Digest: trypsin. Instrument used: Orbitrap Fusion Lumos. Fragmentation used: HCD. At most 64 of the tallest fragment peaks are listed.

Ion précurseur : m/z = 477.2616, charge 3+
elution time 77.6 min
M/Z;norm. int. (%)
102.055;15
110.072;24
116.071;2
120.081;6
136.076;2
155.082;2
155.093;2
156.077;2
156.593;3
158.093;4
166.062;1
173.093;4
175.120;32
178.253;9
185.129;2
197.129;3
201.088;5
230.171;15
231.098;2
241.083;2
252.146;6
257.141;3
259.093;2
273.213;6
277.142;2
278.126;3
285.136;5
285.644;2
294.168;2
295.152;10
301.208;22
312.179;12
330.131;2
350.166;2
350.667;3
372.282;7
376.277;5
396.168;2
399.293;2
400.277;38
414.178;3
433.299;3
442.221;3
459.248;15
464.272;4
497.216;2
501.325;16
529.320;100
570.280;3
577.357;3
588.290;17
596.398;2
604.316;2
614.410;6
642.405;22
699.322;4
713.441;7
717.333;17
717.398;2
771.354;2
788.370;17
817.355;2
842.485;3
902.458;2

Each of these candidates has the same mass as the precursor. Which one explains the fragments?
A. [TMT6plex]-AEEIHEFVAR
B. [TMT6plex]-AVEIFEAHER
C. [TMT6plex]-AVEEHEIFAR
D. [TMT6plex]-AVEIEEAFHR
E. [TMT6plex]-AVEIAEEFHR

E, which is [TMT6plex]-AVEIAEEFHR.

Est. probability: 99%
Annotation: b3 at 529.32; b2 at 400.28; y1 at 175.12; H immonium at 110.07; b4 at 642.41; b1 at 301.21; y5 at 717.33; y6 at 788.37; y4 at 588.29; a3 at 501.33; y3 at 459.25; E immonium at 102.06; tag ion at 230.17; y2 at 312.18; y2-NH3 at 295.15; b5 at 713.44; a2 at 372.28; F immonium at 120.08; a1 at 273.21; a4 at 614.41; internal FH at 285.14; internal AE at 201.09; internal AE-CO at 173.09; y5-H2O at 699.32; y1-NH3 at 158.09; y4-H2O at 570.28; internal FH-CO at 257.14; y2 2+ at 156.59; b6 at 842.49; y3-NH3 at 442.22; internal EFH at 414.18; y5-H2O 2+ at 350.17; y4-H2O 2+ at 285.64; internal EFH-H2O at 396.17; internal AEE at 330.13; internal EE at 259.09; internal EE-H2O at 241.08; internal EE-CO at 231.10; y2-H2O at 294.17; internal IA at 185.13